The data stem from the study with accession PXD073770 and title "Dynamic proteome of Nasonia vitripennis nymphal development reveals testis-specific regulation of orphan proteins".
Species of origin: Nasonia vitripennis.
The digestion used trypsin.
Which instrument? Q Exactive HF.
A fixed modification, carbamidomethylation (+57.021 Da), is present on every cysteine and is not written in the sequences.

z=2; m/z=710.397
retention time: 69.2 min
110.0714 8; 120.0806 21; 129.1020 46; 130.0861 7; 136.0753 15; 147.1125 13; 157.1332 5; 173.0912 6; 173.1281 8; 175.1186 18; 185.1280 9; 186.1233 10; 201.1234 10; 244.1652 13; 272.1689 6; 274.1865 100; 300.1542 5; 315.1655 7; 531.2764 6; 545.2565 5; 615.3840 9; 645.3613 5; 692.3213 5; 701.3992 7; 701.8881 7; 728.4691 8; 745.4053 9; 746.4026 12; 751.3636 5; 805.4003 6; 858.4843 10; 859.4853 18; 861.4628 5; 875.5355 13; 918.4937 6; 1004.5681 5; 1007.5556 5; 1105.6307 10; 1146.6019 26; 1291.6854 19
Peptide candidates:
#1 KGETEFLLLDVR, probability 99%
Molecular formula: C64H106N16O20 | Share of listed intensity explained: 55% | Cleavages seen: 10 of 11 | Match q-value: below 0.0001 | Protein match: Leukotriene A(4) hydrolase (A0A7M7G9D0) | Position in protein: 85-96 | Species: Nasonia vitripennis | Residues whose order the peaks leave open: L9-D10
Matched peaks:
274.1865: y2
1146.6019: b10
120.0806: imm. F
1291.6854: y11
175.1186: y1
875.5355: y7
1105.6307: y9
186.1233: b2
615.3840: y5
728.4691: y6
701.3992: precursor-18^2+
701.8881: precursor-17^2+
315.1655: b3
918.4937: b8
805.4003: b7
545.2565: b5
692.3213: b6
1004.5681: y8